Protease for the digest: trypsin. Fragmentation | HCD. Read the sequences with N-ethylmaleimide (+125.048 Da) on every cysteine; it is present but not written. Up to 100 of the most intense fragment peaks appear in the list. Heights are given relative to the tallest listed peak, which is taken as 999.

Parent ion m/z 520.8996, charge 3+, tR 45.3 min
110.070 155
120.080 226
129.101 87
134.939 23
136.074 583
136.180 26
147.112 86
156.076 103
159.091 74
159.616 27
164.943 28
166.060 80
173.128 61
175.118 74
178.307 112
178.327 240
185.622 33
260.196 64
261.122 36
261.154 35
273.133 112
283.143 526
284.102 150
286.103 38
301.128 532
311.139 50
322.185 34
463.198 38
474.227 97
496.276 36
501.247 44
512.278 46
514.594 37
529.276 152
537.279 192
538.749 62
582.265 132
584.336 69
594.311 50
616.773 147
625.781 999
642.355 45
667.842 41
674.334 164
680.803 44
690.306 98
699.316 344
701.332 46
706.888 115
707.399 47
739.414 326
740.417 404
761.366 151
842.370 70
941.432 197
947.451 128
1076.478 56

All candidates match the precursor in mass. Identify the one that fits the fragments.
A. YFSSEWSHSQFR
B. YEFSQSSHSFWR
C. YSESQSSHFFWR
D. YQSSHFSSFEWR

A fits best. Number of matched b and y ions: 13 for A, 2 for B, 2 for C and 2 for D.

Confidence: almost certain, 99%
Marked peaks:
175.12 y(1) +R
322.19 y(2) +F
537.28 y(4) +SQ
674.33 y(5) +H
761.37 y(6) +S
947.45 y(7) +W
474.23 y(7)(2+)
1076.48 y(8) +E
538.75 y(8)(2+)
582.27 y(9)(2+) +S
625.78 y(10)(2+) +S
699.32 y(11)(2+) +F
311.14 b(2) +YF
616.77 y(10)-H2O(2+)
690.31 y(11)-H2O(2+)
283.14 a(2)
110.07 imm. H
120.08 imm. F
136.07 imm. Y
159.09 imm. W